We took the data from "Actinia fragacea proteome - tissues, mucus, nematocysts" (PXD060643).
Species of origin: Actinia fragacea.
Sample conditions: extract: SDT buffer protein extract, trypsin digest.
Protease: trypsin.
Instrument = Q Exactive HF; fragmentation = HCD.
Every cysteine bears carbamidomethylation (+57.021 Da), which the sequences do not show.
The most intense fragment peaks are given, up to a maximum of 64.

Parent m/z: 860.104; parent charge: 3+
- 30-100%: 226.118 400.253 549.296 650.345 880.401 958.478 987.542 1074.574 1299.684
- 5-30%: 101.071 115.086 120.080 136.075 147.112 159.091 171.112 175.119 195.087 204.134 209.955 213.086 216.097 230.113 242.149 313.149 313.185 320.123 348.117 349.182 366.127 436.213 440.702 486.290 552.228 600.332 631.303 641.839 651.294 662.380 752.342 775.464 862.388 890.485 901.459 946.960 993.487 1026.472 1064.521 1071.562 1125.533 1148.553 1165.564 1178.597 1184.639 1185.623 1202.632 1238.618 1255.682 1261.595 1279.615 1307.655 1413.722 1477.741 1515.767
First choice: GHNGWVTQIATNPQSPDIILSSSR (very high, 99%)
Mods: none; Formula: C111H176N34O37; Calculated mass: 2577.2936 Da; Backbone bonds with an ion: 19 of 23; Source protein: Small ribosomal subunit protein RACK1 (LOC116294139, A0A6P8HXZ7); Residues: 13-36; Neutral mass: 2577.290 Da; Residues the ladder does not order: G1-H2, N3-W5
Peak labels: y1 +R = 175.119; y3 +SS = 349.182; y4 +S = 436.213; y5 +L = 549.296; y6 +I = 662.380; y7 +I = 775.464; y8 +D = 890.485; y9 +P = 987.542; y10 +S = 1074.574; y11 +Q = 1202.632; y12 +P = 1299.684; y12^2+ = 650.345; y13 +N = 1413.722; b2 +GH = 195.087; b5 +NGW = 552.228; b6 +V = 651.294; b7 +T = 752.342; b8 +Q = 880.401; b8^2+ = 440.702; b9 +I = 993.487; b10 +A = 1064.521; b11 +T = 1165.564; b12 +N = 1279.615; b8-18 = 862.388; b12-18 = 1261.595; b12-18^2+ = 631.303; int. PD = 213.086; int. TN = 216.097; int. PQ = 226.118; int. TQ = 230.113; int. QI = 242.149; int. TNP = 313.149; int. QIA = 313.185; Q immonium = 101.071; W immonium = 159.091